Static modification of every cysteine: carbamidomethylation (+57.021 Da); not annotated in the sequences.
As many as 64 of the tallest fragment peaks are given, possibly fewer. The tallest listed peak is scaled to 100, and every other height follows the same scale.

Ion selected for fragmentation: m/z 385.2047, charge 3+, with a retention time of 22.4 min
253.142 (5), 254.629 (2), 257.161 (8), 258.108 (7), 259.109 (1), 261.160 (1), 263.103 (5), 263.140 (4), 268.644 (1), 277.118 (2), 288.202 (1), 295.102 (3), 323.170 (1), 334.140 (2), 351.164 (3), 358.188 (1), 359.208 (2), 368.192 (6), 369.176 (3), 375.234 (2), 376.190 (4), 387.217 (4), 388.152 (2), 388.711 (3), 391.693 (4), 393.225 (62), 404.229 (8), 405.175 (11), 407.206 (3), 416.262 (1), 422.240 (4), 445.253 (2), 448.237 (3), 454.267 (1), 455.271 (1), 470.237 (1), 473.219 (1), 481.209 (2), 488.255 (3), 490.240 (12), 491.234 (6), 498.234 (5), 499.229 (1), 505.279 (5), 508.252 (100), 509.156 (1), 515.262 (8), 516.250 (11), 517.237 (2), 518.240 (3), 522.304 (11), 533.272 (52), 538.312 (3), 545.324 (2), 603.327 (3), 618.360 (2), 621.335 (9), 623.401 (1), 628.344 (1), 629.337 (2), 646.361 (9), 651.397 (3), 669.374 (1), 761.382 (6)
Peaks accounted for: 254.629 -> y(4)++, 257.161 -> b(2), 258.108 -> int QE, 259.109 -> int EF-H2O, 261.160 -> int FL, 263.103 -> int DF, 277.118 -> int EF, 334.140 -> int DFA, 368.192 -> b(3)-H2O, 369.176 -> b(3)-NH3, 393.225 -> y(3), 405.175 -> int QEF, 490.240 -> y(4)-H2O, 505.279 -> a(4), 508.252 -> y(4), 515.262 -> b(4)-H2O, 516.250 -> b(4)-NH3, 533.272 -> b(4), 603.327 -> y(5)-H2O, 618.360 -> a(5), 621.335 -> y(5), 628.344 -> b(5)-H2O, 646.361 -> b(5), 761.382 -> b(6)
Shortlist:
  KQEFLDFAR (prob. 0.99)
Modifications: none | Elemental formula: C53H80N14O15 | Intensity explained: 75% | Backbone bonds with an ion: 4 of 8 | Neutral mass: 1152.592 Da | Order taken from the database: K1-Q2, E3-F4, F7-R9

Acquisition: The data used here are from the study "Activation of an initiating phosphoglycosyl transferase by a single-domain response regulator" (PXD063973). Organism: Myxococcus xanthus DK 1622. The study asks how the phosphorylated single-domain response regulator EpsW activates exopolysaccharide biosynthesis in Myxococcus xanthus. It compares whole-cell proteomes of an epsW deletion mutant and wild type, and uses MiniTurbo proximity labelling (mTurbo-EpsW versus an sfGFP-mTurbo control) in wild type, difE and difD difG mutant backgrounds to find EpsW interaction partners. Sample details: strain: DK1622 background; material: cells. Cleavage enzyme: trypsin. Setup: Orbitrap Exploris 480, HCD.